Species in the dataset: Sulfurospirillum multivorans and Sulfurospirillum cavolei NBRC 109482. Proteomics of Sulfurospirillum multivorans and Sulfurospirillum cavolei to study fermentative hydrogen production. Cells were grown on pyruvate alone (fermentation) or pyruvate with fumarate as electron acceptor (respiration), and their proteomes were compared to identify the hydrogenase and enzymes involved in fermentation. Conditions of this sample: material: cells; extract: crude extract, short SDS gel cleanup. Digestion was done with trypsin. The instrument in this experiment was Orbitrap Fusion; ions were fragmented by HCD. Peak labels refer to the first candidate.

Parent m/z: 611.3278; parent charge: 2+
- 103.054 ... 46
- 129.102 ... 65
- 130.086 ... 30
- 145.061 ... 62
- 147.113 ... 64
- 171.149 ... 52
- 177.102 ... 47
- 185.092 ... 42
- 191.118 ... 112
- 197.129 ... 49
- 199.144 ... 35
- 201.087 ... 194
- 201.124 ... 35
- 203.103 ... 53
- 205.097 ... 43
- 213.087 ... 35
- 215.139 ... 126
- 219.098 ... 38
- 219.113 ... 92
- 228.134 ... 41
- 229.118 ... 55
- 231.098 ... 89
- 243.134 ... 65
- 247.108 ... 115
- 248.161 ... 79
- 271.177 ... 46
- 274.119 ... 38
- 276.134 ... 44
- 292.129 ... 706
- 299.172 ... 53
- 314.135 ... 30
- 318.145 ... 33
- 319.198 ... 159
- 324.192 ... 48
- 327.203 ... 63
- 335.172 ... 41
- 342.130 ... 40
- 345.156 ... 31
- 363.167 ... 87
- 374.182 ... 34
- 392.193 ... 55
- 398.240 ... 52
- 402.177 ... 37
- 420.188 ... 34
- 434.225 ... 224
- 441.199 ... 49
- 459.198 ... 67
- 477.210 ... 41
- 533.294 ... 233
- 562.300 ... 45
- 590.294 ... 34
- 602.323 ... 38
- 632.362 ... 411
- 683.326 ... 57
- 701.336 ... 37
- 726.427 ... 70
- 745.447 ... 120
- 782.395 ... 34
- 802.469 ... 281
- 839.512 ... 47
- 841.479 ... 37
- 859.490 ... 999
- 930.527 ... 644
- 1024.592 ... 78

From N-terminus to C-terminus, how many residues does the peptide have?
It has 13 residues.

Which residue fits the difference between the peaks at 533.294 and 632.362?
Peak-to-peak difference 99.068; matches valine (V), residue mass 99.068.

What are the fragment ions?
147.113: y1 +K, 248.161: y2 +T, 319.198: y3 +A, 434.225: y4 +D, 533.294: y5 +V, 632.362: y6 +V, 745.447: y7 +I, 802.469: y8 +G, 859.490: y9 +G, 930.527: y10 +A, 145.061: b2 +SG, 292.129: b3 +F, 363.167: b4 +A, 420.188: b5 +G, 477.210: b6 +G, 590.294: b7 +I, 129.102: y1-H2O, 130.086: y1-NH3, 841.479: y9-H2O, 274.119: b3-H2O, 345.156: b4-H2O, 402.177: b5-H2O, 459.198: b6-H2O, 335.172: a4, 392.193: a5, 562.300: a7, 602.323: p-H2O++, 171.149: internal-VV-CO, 177.102: internal-GF-CO, 191.118: internal-FA-CO, 199.144: internal-VV, 205.097: internal-GF, 219.113: internal-FA, 228.134: internal-GGI, 276.134: internal-GFA, 299.172: internal-AGGI, 327.203: internal-GGIV

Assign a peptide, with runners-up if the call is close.
SGFAGGIVVDATK
Certainty: almost certain, 99%

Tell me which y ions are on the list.
y1, y2, y3, y4, y5, y6, y7, y8, y9 and y10.

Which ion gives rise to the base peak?
m/z 859.490 = y9; the last 9 residues (GGIVVDATK), charge 1+.